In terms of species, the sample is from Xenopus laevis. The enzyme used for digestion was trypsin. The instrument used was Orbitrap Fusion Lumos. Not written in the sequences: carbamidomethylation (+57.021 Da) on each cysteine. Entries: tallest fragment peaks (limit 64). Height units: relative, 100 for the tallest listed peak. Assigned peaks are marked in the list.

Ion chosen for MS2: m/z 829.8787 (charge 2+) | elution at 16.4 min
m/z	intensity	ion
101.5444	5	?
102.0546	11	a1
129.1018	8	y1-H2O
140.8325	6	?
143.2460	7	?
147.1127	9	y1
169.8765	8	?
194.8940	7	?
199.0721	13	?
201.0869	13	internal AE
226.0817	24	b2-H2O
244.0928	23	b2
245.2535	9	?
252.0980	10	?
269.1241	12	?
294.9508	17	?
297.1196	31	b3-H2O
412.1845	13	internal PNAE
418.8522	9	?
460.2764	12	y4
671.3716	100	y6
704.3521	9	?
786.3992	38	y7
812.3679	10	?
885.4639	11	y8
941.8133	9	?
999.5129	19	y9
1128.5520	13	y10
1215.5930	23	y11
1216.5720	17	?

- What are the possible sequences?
  ENAESENVDPNAELK 0.99

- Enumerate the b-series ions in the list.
  b2.

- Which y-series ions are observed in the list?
  y1, y4, y6, y7, y8, y9, y10 and y11.

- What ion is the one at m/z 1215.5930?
  m/z 1215.5930 is assigned as y11, that is, the last 11 residues (SENVDPNAELK), charge 1+.